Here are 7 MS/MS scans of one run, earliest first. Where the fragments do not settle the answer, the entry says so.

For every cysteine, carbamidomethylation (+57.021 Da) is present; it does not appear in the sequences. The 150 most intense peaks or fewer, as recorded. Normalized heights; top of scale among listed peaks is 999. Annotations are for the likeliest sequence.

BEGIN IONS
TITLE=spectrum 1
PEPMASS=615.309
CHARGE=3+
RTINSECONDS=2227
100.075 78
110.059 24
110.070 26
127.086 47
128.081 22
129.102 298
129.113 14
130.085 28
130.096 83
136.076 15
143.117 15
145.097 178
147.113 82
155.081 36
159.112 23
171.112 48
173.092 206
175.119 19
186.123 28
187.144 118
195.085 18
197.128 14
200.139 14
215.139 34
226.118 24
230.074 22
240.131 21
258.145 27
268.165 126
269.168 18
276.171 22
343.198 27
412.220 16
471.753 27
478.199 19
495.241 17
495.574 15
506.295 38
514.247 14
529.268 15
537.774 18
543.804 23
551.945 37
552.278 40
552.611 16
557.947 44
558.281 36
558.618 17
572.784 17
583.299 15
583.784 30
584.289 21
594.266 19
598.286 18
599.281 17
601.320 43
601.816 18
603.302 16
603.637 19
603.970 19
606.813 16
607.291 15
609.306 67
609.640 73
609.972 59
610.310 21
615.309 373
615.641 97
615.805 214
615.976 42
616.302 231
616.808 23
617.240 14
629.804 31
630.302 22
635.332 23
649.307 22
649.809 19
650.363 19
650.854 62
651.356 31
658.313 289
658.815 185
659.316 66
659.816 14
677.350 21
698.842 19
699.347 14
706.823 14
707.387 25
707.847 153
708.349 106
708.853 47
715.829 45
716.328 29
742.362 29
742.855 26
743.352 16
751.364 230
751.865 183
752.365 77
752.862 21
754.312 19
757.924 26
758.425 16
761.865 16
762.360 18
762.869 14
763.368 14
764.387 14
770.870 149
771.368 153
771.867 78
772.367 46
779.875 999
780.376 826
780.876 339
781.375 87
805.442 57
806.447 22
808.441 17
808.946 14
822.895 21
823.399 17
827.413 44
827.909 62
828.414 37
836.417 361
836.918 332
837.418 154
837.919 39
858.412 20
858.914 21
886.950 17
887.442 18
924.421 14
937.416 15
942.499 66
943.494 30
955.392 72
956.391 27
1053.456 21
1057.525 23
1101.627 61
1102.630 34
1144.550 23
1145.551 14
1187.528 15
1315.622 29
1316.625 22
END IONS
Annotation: no ion series assigned
Match: unidentified

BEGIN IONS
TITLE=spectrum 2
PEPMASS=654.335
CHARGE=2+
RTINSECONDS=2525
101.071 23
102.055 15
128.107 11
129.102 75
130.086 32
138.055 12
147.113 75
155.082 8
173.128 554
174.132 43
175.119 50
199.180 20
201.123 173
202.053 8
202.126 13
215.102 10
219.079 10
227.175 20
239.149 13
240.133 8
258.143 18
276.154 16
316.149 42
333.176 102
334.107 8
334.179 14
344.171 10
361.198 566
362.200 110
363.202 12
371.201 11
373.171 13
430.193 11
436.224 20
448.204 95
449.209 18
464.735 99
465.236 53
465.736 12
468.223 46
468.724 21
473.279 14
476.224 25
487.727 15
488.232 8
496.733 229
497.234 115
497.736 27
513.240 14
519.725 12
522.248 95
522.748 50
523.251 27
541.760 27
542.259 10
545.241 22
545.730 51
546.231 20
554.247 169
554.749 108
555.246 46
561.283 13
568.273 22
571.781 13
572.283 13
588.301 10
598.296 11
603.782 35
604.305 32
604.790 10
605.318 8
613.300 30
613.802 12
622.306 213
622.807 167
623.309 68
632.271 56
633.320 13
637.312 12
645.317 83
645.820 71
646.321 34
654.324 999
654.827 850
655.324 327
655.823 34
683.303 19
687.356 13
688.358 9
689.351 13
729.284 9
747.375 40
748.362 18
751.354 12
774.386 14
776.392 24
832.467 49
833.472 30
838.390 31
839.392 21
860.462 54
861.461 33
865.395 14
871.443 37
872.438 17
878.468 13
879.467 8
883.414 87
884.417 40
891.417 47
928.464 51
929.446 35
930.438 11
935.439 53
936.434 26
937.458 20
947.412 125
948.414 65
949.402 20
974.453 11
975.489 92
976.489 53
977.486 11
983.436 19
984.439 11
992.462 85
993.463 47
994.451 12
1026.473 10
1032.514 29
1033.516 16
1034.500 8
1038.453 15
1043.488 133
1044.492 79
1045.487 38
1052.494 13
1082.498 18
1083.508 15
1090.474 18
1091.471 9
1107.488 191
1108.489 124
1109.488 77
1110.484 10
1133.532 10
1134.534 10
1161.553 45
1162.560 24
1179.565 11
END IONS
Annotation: E immonium (102.055) | y1-H2O (129.102) | y1-NH3 (130.086) | y1 (147.113) | b2-NH3 (239.149) | y2-H2O (258.143) | y2 (276.154) | y3-NH3 (316.149) | y3 (333.176) | y3 isotope (334.179) | b3 (371.201) | y4-H2O (430.193) | y4 (448.204) | y4 isotope (449.209) | y5 (561.283) | prec-H2O^2+ (645.317) | prec-H2O^2+ isotope (645.820) | prec-H2O^2+ 2nd isotope (646.321) | b6 (747.375) | a7 (832.467) | a7 isotope (833.472) | y7 (838.390) | y7 isotope (839.392) | b7 (860.462) | b7 isotope (861.461) | y8 (937.458) | b8 (975.489) | b8 isotope (976.489) | b8 2nd isotope (977.486) | b9 (1032.514) | b9 isotope (1033.516) | y9 (1052.494) | b10 (1161.553) | b10 isotope (1162.560)
Match: VRDVYNIN[+0.9840]GEK (confidence 0.99)
Elemental formula: C56H90N16O20

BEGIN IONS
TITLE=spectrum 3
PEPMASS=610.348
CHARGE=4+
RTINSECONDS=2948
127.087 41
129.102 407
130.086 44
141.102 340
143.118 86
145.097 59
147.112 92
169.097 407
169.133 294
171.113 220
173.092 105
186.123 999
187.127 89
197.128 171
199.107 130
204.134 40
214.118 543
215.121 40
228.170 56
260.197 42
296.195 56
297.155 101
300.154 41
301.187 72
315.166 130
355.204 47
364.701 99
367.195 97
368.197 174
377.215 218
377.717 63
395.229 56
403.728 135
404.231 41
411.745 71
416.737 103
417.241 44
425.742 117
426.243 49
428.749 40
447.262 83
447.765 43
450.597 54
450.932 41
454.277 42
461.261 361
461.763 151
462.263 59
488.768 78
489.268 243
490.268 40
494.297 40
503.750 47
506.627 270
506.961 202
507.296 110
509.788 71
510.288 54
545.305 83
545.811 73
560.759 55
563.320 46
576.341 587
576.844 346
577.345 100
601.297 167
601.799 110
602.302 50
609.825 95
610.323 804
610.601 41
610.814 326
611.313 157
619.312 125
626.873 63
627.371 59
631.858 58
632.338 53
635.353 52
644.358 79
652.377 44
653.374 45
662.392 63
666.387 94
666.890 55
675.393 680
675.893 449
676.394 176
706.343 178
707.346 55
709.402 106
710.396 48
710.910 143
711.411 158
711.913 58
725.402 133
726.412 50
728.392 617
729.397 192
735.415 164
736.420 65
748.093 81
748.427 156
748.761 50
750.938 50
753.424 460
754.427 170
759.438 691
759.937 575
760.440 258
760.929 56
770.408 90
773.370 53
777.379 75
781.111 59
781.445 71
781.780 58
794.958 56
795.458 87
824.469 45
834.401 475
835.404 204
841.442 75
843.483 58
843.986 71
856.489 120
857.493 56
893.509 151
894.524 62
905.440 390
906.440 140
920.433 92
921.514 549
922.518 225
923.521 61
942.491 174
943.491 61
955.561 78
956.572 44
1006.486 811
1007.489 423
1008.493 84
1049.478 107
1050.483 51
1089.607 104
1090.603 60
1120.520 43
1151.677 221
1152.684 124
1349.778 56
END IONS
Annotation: y1-H2O (129.102) | y1-NH3 (130.086) | internal PA-CO (141.102) | y1 (147.112) | internal PA (169.097) | a2 (169.133) | internal PT-CO (171.113) | y2-H2O (186.123) | y2-H2O isotope (187.127) | b2 (197.128) | internal PT (199.107) | y2 (204.134) | internal VK (228.170) | internal PVV (296.195) | internal PTT (300.154) | y8^2+ (364.701) | internal TPAP (367.195) | b7^2+ (377.215) | b7^2+ isotope (377.717) | internal PTPV (395.229) | b8-H2O^2+ (416.737) | b8-H2O^2+ isotope (417.241) | b8^2+ (425.742) | b8^2+ isotope (426.243) | y9^2+ (428.749) | y14^3+ (450.597) | y14^3+ isotope (450.932) | b4 (454.277) | b9^2+ (461.261) | b9^2+ isotope (461.763) | b9^2+ 2nd isotope (462.263) | y5 (489.268) | y5 isotope (490.268) | internal PTPVV (494.297) | y16^3+ (506.627) | y16^3+ isotope (506.961) | y16^3+ 2nd isotope (507.296) | b10^2+ (509.788) | b10^2+ isotope (510.288) | b11^2+ (545.305) | b11^2+ isotope (545.811) | internal PAPTPV (563.320) | y12^2+ (576.341) | y12^2+ isotope (576.844) | y12^2+ 2nd isotope (577.345) | b6-NH3 (635.353) | b13^2+ (644.358) | b6 (652.377) | y14-H2O^2+ (666.387) | y14-H2O^2+ isotope (666.890) | y14^2+ (675.393) | y14^2+ isotope (675.893) | y14^2+ 2nd isotope (676.394) | y15^2+ (710.910) | y15^2+ isotope (711.411) | y15^2+ 2nd isotope (711.913) | y8 (728.392) | y8 isotope (729.397) | b7-H2O (735.415) | b7-H2O isotope (736.420) | y23^3+ (748.093) | y23^3+ isotope (748.427) | y23^3+ 2nd isotope (748.761) | b7 (753.424) | b7 isotope (754.427) | y16^2+ (759.438) | y16^2+ isotope (759.937) | y16^2+ 2nd isotope (760.440) | y24^3+ (781.111) | y24^3+ isotope (781.445) | y24^3+ 2nd isotope (781.780) | y17^2+ (794.958) | y17^2+ isotope (795.458) | y18^2+ (843.483) | y18^2+ isotope (843.986) | y9 (856.489) | y9 isotope (857.493) | b9 (921.514) | b9 isotope (922.518) | b9 2nd isotope (923.521) | y10 (955.561) | y10 isotope (956.572) | b11 (1089.607) | b11 isotope (1090.603) | y12 (1151.677) | y12 isotope (1152.684) | y14 (1349.778)
Match: PVTRPTTPAPAPTPVVKPAAPSTGK (confidence 0.99)
Elemental formula: C110H184N30O32 | Species: Bacteroides intestinalis

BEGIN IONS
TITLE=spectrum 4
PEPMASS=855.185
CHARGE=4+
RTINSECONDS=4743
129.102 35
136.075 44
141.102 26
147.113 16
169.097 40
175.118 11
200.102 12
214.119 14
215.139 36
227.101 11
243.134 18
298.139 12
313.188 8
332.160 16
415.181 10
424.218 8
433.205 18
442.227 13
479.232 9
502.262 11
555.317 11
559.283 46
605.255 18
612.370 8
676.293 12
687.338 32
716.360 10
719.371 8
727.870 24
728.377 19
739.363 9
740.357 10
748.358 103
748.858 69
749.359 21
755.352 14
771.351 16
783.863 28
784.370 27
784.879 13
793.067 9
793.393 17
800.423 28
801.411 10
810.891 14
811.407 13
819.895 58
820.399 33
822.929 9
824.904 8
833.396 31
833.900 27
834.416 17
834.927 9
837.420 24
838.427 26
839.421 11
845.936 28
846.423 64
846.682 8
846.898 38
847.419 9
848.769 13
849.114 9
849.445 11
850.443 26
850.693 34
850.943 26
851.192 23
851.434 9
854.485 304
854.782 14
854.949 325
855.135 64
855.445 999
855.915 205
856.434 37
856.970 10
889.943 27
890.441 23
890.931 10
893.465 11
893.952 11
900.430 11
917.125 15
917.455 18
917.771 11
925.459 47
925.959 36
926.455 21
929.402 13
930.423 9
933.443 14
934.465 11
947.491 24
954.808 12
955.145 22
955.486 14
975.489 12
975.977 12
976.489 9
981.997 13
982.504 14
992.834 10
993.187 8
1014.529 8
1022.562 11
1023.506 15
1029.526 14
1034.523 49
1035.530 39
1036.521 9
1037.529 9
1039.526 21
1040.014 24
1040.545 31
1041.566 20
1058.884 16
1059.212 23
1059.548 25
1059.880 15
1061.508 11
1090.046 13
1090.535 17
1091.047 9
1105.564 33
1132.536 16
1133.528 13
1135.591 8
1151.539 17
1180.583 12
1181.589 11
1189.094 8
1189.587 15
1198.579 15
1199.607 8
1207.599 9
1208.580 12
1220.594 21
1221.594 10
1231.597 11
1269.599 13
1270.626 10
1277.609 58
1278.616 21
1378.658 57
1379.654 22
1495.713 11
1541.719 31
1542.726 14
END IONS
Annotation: y1-H2O (129.102) | Y immonium (136.075) | y1 (147.113) | a2 (215.139) | b2 (243.134) | internal LAQ (313.188) | internal DPTT (415.181) | b4-H2O (424.218) | b4 (442.227) | y4 (479.232) | b5 (555.317) | b13-NH3^2+ (719.371) | b13^2+ (727.870) | b13^2+ isotope (728.377) | y13^2+ (755.352) | y14^2+ (783.863) | y14^2+ isotope (784.370) | y14^2+ 2nd isotope (784.879) | y22^3+ (793.067) | b15-NH3^2+ (811.407) | y15^2+ (833.396) | y15^2+ isotope (833.900) | prec-H2O^4+ (850.443) | prec-NH3^4+ (850.693) | prec-NH3^4+ isotope (850.943) | prec-NH3^4+ 2nd isotope (851.192) | y16^2+ (889.943) | y16^2+ isotope (890.441) | y17-CH4SO^2+ (893.465) | y25^3+ (917.125) | y25^3+ isotope (917.455) | y17^2+ (925.459) | y17^2+ isotope (925.959) | y17^2+ 2nd isotope (926.455) | y8 (929.402) | y26^3+ (954.808) | y26^3+ isotope (955.145) | y26^3+ 2nd isotope (955.486) | y18^2+ (981.997) | y18^2+ isotope (982.504) | b19-NH3^2+ (1014.529) | b9-H2O (1022.562) | y19^2+ (1039.526) | b9 (1040.545) | y29^3+ (1058.884) | y29^3+ isotope (1059.212) | y29^3+ 2nd isotope (1059.548) | y29^3+ 3rd isotope (1059.880) | y20^2+ (1090.046) | y22-NH3^2+ (1180.583) | y22^2+ (1189.094) | y22^2+ isotope (1189.587) | y11-CH4SO (1207.599)
Match: ELAQILKEDPTTDIAIVGHTDKVGTYEANM[+15.9949]K at M+1 (confidence 0.99)
Elemental formula: C148H242N38O52S

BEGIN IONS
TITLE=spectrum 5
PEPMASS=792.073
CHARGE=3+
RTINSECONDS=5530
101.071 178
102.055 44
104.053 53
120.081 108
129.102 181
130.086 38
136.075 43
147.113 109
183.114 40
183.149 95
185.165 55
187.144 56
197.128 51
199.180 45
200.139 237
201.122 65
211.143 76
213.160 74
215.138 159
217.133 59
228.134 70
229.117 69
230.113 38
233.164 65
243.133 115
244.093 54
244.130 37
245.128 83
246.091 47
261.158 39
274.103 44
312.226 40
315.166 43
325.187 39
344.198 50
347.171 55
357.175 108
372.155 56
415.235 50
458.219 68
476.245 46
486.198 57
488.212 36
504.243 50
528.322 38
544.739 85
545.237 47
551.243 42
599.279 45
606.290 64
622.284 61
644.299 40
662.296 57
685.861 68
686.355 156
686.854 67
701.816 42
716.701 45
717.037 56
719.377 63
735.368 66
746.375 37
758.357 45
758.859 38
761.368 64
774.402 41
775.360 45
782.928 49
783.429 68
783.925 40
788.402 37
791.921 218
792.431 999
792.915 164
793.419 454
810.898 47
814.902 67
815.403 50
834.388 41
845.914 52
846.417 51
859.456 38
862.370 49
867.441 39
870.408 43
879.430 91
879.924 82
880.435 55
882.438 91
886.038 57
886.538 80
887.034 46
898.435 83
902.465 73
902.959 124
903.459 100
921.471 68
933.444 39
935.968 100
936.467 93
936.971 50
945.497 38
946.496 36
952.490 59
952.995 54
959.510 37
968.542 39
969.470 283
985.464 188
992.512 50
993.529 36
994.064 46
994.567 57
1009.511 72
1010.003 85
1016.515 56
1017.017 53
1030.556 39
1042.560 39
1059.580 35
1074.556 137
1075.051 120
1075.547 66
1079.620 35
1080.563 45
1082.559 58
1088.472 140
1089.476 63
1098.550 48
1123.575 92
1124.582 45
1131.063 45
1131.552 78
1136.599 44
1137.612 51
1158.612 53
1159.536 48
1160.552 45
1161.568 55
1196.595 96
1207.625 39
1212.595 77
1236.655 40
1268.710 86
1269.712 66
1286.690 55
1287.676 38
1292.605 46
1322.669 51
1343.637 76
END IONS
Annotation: Q immonium (101.071) | E immonium (102.055) | y1-H2O (129.102) | y1-NH3 (130.086) | y1 (147.113) | a2 (187.144) | b2-H2O (197.128) | b2 (215.138) | b3-H2O (325.187) | b4 (458.219) | y14^2+ (788.402) | y15^2+ (845.914) | y15^2+ isotope (846.417) | y16^2+ (902.465) | y16^2+ isotope (902.959) | y16^2+ 2nd isotope (903.459) | y8 (992.512) | y18^2+ (1016.515) | y18^2+ isotope (1017.017) | y19^2+ (1080.563) | y20^2+ (1131.063) | b11-NH3 (1136.599) | b11-NH3 isotope (1137.612) | y11 (1292.605)
Match: LTQDILDLAVANN[+0.9840]CKTLDEVK (confidence 0.50); or LTQDILDLAVAN[+0.9840]NCKTLDEVK (confidence 0.30)
These differ only in where the modification sits.
Species: Bacteroides intestinalis

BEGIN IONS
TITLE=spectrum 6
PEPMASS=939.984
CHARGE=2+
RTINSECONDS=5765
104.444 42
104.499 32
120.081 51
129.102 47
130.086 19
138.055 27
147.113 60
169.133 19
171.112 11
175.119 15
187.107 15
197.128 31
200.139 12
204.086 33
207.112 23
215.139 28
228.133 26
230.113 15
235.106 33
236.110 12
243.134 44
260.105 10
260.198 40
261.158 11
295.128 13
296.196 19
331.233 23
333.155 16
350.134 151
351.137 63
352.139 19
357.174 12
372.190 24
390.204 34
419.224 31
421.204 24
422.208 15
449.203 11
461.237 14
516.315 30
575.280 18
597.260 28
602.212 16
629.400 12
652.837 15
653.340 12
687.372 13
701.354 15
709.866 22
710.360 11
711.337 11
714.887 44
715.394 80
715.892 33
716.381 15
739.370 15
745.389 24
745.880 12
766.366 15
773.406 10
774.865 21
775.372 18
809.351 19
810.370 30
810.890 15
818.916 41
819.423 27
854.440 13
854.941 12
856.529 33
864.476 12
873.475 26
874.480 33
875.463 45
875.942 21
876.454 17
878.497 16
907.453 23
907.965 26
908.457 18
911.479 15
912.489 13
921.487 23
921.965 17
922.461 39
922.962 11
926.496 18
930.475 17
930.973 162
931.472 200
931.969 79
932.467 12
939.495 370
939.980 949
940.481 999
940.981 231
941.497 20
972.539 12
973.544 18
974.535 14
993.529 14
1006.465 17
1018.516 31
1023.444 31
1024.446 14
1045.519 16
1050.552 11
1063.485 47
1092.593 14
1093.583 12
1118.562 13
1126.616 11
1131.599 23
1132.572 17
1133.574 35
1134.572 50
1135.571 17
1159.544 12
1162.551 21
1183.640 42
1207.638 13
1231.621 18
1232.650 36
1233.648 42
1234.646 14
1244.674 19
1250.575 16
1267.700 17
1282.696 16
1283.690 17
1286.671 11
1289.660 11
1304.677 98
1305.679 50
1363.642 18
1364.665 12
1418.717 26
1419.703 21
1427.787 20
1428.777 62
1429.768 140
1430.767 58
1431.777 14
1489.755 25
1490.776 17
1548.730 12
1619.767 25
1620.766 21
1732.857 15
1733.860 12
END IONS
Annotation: F immonium (120.081) | y1-H2O (129.102) | y1-NH3 (130.086) | y1 (147.113) | a2 (215.139) | internal GGL (228.133) | b2 (243.134) | y2 (260.198) | y3 (331.233) | internal FAN (333.155) | b3-H2O (372.190) | b3 (390.204) | b4 (461.237) | y6 (516.315) | b5 (575.280) | y7 (629.400) | y14^2+ (652.837) | y14^2+ isotope (653.340) | y15-NH3^2+ (701.354) | y15^2+ (709.866) | y16^2+ (745.389) | y17^2+ (818.916) | y17^2+ isotope (819.423) | y10 (856.529) | y18^2+ (875.463) | prec-H2O^2+ (930.973) | prec-H2O^2+ isotope (931.472) | prec-H2O^2+ 2nd isotope (931.969) | prec-H2O^2+ 3rd isotope (932.467) | prec^2+ (939.980) | prec^2+ isotope (940.481) | prec^2+ 2nd isotope (940.981) | y11 (993.529) | b9 (1023.444) | b9 isotope (1024.446) | y12 (1092.593) | y13 (1207.638) | b12 (1250.575) | y14-H2O (1286.671) | y14 (1304.677) | y14 isotope (1305.679) | b13 (1363.642) | y15 (1418.717) | y16 (1489.755) | b16 (1548.730) | b17 (1619.767) | b17 isotope (1620.766) | b18 (1732.857) | b18 isotope (1733.860)
Match: ELFANPDVDGGLIGGAALK + a sodium ion in place of a proton (+21.982 Da) (site open) (confidence 0.90)

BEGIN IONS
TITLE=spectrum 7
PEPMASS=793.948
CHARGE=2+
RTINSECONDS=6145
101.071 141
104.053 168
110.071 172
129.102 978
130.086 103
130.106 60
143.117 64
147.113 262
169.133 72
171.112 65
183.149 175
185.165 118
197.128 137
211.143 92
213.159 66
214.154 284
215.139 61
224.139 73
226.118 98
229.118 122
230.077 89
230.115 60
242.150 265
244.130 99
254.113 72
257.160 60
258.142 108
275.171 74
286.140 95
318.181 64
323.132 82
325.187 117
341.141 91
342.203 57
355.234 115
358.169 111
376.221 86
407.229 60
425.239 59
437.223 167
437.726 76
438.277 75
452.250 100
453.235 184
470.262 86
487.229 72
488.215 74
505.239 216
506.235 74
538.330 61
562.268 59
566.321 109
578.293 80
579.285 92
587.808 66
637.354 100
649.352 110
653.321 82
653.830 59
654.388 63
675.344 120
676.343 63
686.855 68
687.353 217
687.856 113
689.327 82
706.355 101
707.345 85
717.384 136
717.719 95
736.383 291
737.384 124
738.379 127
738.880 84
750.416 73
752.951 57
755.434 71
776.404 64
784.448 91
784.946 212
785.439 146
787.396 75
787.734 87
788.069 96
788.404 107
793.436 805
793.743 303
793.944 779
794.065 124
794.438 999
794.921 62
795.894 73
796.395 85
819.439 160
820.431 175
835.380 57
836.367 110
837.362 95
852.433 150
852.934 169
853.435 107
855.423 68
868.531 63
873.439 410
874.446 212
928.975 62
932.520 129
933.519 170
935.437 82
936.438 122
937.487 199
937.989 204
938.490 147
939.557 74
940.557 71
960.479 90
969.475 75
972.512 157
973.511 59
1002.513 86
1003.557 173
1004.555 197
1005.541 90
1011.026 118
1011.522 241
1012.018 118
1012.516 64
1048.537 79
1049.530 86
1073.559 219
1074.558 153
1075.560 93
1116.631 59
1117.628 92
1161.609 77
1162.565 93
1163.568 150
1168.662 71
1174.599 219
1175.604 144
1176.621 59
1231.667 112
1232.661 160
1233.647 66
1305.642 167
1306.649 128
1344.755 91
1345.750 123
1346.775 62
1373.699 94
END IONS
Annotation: a1 (101.071) | M immonium (104.053) | y1-H2O (129.102) | y1-NH3 (130.086) | y1-H2O isotope (130.106) | y1 (147.113) | a2 (214.154) | b2-H2O (224.139) | b2 (242.150) | internal LID (342.203) | b3 (355.234) | y3 (407.229) | b4-H2O (452.250) | b4-NH3 (453.235) | b4 (470.262) | y5-NH3 (562.268) | b5-NH3 (566.321) | y5 (579.285) | b6-NH3 (637.354) | b6 (654.388) | y6 (707.345) | prec-H2O^2+ (784.946) | prec^2+ (793.944) | y7 (820.431) | y8 (933.519) | y9-CH4SO (940.557) | y9 (1004.555) | y10 (1117.628) | y11-CH4SO (1168.662) | y11 (1232.661) | y12 (1345.750)
Match: QLIDLALLQN[+0.9840]GM[+15.9949]LK (confidence 0.90)
Elemental formula: C70H123N17O22S

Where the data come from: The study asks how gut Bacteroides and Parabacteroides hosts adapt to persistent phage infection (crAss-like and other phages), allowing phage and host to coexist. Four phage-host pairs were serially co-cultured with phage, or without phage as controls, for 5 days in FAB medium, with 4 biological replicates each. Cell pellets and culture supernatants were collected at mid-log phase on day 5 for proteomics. Cleaved with trypsin. Instrument: Orbitrap Exploris 480; fragmentation: HCD.